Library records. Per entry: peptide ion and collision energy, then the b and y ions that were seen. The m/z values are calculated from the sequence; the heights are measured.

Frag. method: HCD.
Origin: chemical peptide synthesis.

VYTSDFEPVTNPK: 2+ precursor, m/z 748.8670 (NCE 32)
• 147.11 — 3 = y1+
• 244.17 — 27 = y2+
• 263.14 — 52 = b2+
• 328.19 — 2 = y6++
• 358.21 — 18 = y3+
• 364.19 — 13 = b3+
• 459.26 — 25 = y4+
• 466.25 — 1 = y8++
• 558.32 — 3 = y5+
• 566.25 — 2 = b5+
• 617.80 — 1 = y11++
• 655.38 — 100 = y6+
• 699.33 — 1 = y12++
• 713.31 — 1 = b6+
• 784.42 — 20 = y7+
• 842.36 — 1 = b7+
• 931.49 — 24 = y8+
• 939.41 — 1 = b8+
• 1046.52 — 17 = y9+
• 1133.55 — 26 = y10+
• 1234.59 — 34 = y11+
• 1253.57 — 1 = b11+
• 1397.66 — 2 = y12+

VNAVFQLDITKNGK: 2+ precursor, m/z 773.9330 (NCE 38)
• 147.11 — 13 = y1+
• 204.13 — 7 = y2+
• 214.12 — 74 = b2+
• 285.16 — 100 = b3+
• 318.18 — 17 = y3+
• 384.22 — 7 = b4+
• 446.27 — 18 = y4+
• 547.32 — 25 = y5+
• 660.40 — 11 = y6+
• 775.43 — 10 = y7+
• 888.51 — 15 = y8+
• 1016.57 — 7 = y9+
• 1163.64 — 13 = y10+

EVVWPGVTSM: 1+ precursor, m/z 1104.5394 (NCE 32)
• 150.06 — 1 = y1+
• 229.12 — 28 = b2+
• 237.09 — 5 = y2+
• 328.19 — 26 = b3+
• 338.14 — 7 = y3+
• 437.21 — 2 = y4+
• 494.23 — 1 = y5+
• 514.27 — 9 = b4+
• 591.28 — 100 = y6+
• 611.32 — 2 = b5+
• 668.34 — 3 = b6+
• 767.41 — 1 = b7+
• 777.36 — 20 = y7+

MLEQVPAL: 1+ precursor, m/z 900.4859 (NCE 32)
• 132.10 — 1 = y1+
• 203.14 — 7 = y2+
• 245.13 — 99 = b2+
• 300.19 — 91 = y3+
• 374.17 — 79 = b3+
• 399.26 — 14 = y4+
• 502.23 — 100 = b4+
• 601.30 — 32 = b5+
• 698.35 — 2 = b6+

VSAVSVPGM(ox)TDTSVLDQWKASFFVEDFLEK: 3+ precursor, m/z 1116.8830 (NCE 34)
• 147.11 — 21 = y1+
• 187.11 — 39 = b2+
• 258.14 — 100 = b3+
• 276.16 — 27 = y2+
• 357.21 — 31 = b4+
• 389.24 — 30 = y3+
• 444.25 — 36 = b5+
• 536.31 — 56 = y4+
• 543.31 — 8 = b6+
• 651.33 — 29 = y5+
• 780.38 — 35 = y6+
• 879.45 — 26 = y7+
• 887.45 — 5 = y14++
• 945.47 — 7 = b10+
• 1026.51 — 25 = y8+
• 1173.58 — 16 = y9+
• 1253.11 — 6 = y21++
• 1260.61 — 23 = y10+
• 1331.65 — 39 = y11+
• 1403.67 — 12 = y24++
• 1459.75 — 19 = y12+
• 1460.73 — 19 = b15+
• 1645.83 — 7 = y13+
• 1888.91 — 7 = y15+
• 1889.89 — 8 = b18+

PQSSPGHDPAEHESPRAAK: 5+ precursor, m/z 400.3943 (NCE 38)
• 147.11 — 22 = y1+
• 218.15 — 9 = y2+
• 226.12 — 62 = b2+
• 271.67 — 3 = y5++
• 289.19 — 13 = y3+
• 313.15 — 14 = b3+
• 315.19 — 7 = y6++
• 379.71 — 2 = y7++
• 398.21 — 7 = y11+++
• 400.18 — 23 = b4+
• 403.68 — 22 = b8++
• 445.29 — 4 = y4+
• 448.24 — 45 = y8++
• 482.24 — 3 = y13+++
• 512.76 — 6 = y9++
• 542.34 — 58 = y5+
• 548.28 — 11 = y10++
• 554.26 — 7 = b6+
• 596.81 — 22 = y11++
• 629.37 — 100 = y6+
• 654.32 — 3 = y12++
• 758.42 — 86 = y7+
• 806.34 — 2 = b8+
• 895.47 — 27 = y8+
• 1024.52 — 9 = y9+
• 1095.55 — 7 = y10+
• 1192.61 — 13 = y11+

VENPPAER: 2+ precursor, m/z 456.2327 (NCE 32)
• 175.12 — 12 = y1+
• 229.12 — 49 = b2+
• 236.63 — 10 = y4++
• 285.16 — 40 = y5++
• 304.16 — 3 = y2+
• 343.16 — 8 = b3+
• 375.20 — 5 = y3+
• 472.25 — 48 = y4+
• 569.30 — 100 = y5+
• 683.35 — 69 = y6+
• 812.39 — 13 = y7+

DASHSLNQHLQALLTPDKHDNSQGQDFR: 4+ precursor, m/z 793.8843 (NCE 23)
• 175.12 — 5 = y1+
• 187.07 — 6 = b2+
• 274.10 — 4 = b3+
• 322.19 — 100 = y2+
• 411.16 — 16 = b4+
• 495.72 — 44 = b9++
• 498.19 — 11 = b5+
• 552.27 — 30 = b10++
• 602.26 — 45 = y10++
• 611.28 — 4 = b6+
• 616.29 — 35 = b11++
• 622.29 — 10 = y5+
• 651.81 — 50 = b12++
• 666.31 — 83 = y11++
• 703.03 — 8 = b19+++
• 708.35 — 37 = b13++
• 725.32 — 5 = b7+
• 728.37 — 14 = y19+++
• 741.37 — 16 = b20+++
• 750.35 — 6 = y6+
• 764.90 — 28 = b14++
• 772.35 — 29 = y13++
• 774.05 — 7 = y20+++
• 779.38 — 12 = b21+++
• 808.39 — 8 = b22+++
• 815.42 — 19 = b15++
• 822.87 — 34 = y14++
• 837.38 — 8 = y7+
• 851.08 — 5 = b23+++
• 853.38 — 10 = b8+
• 854.75 — 4 = y22+++
• 870.09 — 3 = b24+++
• 879.41 — 28 = y15++
• 892.45 — 17 = y23+++
• 912.77 — 5 = b25+++
• 921.46 — 67 = y24+++
• 921.46 — 67 = b17++
• 935.96 — 28 = y16++
• 951.12 — 58 = b26+++
• 967.14 — 8 = y25+++
• 971.47 — 35 = y17++
• 985.51 — 8 = b18++
• 990.44 — 8 = b9+
• 996.16 — 4 = y26+++
• 1035.50 — 41 = y18++
• 1066.45 — 14 = y9+
• 1092.05 — 12 = y19++
• 1103.52 — 3 = b10+
• 1160.58 — 3 = y20++
• 1203.51 — 6 = y10+
• 1415.70 — 3 = b13+
• 1543.69 — 3 = y13+